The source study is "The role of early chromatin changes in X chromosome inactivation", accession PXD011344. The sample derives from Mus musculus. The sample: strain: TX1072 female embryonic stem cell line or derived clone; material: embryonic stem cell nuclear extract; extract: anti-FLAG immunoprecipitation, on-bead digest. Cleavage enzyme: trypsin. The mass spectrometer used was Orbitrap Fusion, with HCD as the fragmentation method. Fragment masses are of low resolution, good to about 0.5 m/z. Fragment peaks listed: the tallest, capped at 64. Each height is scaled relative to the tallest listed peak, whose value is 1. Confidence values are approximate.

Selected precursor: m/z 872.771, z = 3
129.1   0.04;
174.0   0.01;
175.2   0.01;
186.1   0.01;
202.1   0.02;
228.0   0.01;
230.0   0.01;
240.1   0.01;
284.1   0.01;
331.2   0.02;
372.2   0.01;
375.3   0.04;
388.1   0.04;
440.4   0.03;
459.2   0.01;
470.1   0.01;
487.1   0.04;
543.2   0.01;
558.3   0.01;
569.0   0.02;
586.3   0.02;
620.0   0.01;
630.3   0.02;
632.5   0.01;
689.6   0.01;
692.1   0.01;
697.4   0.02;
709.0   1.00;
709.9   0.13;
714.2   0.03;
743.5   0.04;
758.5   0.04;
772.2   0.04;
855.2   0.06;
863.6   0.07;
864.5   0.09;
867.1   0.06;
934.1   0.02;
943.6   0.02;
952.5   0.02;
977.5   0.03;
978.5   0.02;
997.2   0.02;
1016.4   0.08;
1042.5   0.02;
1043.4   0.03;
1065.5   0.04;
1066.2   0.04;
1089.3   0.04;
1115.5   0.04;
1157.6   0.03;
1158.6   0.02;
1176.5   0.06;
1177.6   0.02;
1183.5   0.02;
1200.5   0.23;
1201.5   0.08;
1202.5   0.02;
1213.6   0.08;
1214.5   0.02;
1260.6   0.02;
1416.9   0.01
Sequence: NSGEVVQQKDDPRADVKPYDVTR
Estimated confidence: confident
Calculated mass: 2615.2940 Da
Matched intensity: 50%
Precursor neutral mass: 2615.291 Da
Fragment ions:
129.1   0.04 (?);
174.0   0.01 (?);
175.2   0.01 (?);
186.1   0.01 (?);
202.1   0.02 (?);
228.0   0.01 (?);
230.0   0.01 (?);
240.1   0.01 (?);
284.1   0.01 (?);
331.2   0.02 (?);
372.2   0.01 (?);
375.3   0.04 (y3);
388.1   0.04 (b4);
440.4   0.03 (?);
459.2   0.01 (?);
470.1   0.01 (?);
487.1   0.04 (b5);
543.2   0.01 (?);
558.3   0.01 (?);
569.0   0.02 (?);
586.3   0.02 (?);
620.0   0.01 (?);
630.3   0.02 (?);
632.5   0.01 (?);
689.6   0.01 (?);
692.1   0.01 (?);
697.4   0.02 (?);
709.0   1.00 (y12^2);
709.9   0.13 (?);
714.2   0.03 (b7);
743.5   0.04 (?);
758.5   0.04 (?);
772.2   0.04 (?);
855.2   0.06 (?);
863.6   0.07 (?);
864.5   0.09 (?);
867.1   0.06 (?);
934.1   0.02 (?);
943.6   0.02 (?);
952.5   0.02 (?);
977.5   0.03 (y8);
978.5   0.02 (y8+i);
997.2   0.02 (?);
1016.4   0.08 (?);
1042.5   0.02 (?);
1043.4   0.03 (?);
1065.5   0.04 (y18^2);
1066.2   0.04 (?);
1089.3   0.04 (?);
1115.5   0.04 (?);
1157.6   0.03 (?);
1158.6   0.02 (?);
1176.5   0.06 (?);
1177.6   0.02 (?);
1183.5   0.02 (?);
1200.5   0.23 (b11);
1201.5   0.08 (b11+i);
1202.5   0.02 (?);
1213.6   0.08 (?);
1214.5   0.02 (?);
1260.6   0.02 (?);
1416.9   0.01 (?)